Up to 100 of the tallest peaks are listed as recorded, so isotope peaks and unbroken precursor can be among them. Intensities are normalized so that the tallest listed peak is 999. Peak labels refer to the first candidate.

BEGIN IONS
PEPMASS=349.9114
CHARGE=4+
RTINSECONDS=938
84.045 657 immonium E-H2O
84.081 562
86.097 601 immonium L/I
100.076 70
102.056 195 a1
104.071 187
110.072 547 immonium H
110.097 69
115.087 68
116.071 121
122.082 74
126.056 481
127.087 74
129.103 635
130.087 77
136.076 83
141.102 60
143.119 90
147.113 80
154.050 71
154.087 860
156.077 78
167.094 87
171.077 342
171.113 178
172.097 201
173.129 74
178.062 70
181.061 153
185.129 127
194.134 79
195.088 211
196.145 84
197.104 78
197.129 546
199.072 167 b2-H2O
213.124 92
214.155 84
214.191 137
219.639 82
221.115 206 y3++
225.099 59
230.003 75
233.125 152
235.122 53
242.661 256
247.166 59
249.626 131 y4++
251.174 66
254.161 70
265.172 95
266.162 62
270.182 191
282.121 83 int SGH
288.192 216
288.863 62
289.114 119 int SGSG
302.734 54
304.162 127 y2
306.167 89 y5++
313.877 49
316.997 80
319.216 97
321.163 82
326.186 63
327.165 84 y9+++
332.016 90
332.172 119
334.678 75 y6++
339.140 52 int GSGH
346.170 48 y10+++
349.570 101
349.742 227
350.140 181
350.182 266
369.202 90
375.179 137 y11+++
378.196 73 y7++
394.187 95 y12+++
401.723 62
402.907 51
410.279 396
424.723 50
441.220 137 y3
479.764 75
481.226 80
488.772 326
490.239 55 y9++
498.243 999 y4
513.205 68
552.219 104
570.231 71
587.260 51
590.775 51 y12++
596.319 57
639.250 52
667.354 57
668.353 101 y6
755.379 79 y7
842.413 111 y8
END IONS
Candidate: ESGSGHSSGLGHRE (99%)
Mods: none
Molecular formula: C54H85N21O23
Monoisotopic mass: 1395.6127 Da
Mass error: +2.7 ppm
Bond coverage: 11 of 13
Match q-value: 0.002
Protein match: Hornerin (HRNR, Q86YZ3)
Organism: Homo sapiens
Order not fixed by the main ion series: E1-S2, R13-E14

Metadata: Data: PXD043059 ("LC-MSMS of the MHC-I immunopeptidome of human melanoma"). Organism: Homo sapiens. Experimental condition: extract: MHC class I immunoprecipitated peptides. There was no protease digestion in this experiment. The spectra were recorded on orbitrap.